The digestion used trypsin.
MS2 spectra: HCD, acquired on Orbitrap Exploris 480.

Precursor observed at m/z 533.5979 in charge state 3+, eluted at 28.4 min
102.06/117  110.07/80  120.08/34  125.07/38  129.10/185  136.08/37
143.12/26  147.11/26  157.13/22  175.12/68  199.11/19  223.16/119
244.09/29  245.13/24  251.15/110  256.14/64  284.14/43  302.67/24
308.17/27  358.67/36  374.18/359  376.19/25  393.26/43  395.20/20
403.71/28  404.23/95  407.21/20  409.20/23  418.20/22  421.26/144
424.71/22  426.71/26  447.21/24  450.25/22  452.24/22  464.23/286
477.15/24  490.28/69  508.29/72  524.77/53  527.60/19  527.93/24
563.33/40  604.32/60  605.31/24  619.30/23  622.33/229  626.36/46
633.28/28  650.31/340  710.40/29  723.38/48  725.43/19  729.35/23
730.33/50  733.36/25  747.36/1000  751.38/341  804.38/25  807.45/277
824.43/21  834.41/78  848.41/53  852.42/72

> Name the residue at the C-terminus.
Arginine, written R.

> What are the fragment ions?
175.12	y1+ +R
407.21	y3+ +TM
464.23	y4+ +G
650.31	y5+ +W
747.36	y6+ +P
374.18	y6++
848.41	y7+ +T
424.71	y7++
251.15	b2+ +HI
308.17	b3+ +G
421.26	b4+ +L
508.29	b5+ +S
622.33	b6+ +N
751.38	b7+ +E
376.19	b7++
852.42	b8+ +T
426.71	b8++
447.21	y4-NH3+
633.28	y5-NH3+
729.35	y6-H2O+
730.33	y6-NH3+
490.28	b5-H2O+
604.32	b6-H2O+
302.67	b6-H2O++
733.36	b7-H2O+
834.41	b8-H2O+
418.20	b8-NH3++
223.16	a2+
393.26	a4+
723.38	a7+
824.43	a8+
527.60	precursor-H2O+++
527.93	precursor-NH3+++
199.11	int(TP)
244.09	int(NE)
256.14	int(PW-CO)
284.14	int(PW)
102.06	E immonium
110.07	H immonium

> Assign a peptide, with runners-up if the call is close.
HIGLSNETPWGTMR, probability 99%

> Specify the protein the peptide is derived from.
Protein tas (Celly_1056, F0RET0, Cellulophaga lytica), residues 176 to 189.

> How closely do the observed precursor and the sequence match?
Calc. m/z 533.5963, error +3.0 ppm.

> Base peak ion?
The peak at m/z 747.36 is assigned to y6+, which represents the last 6 residues (PWGTMR), charge 1+.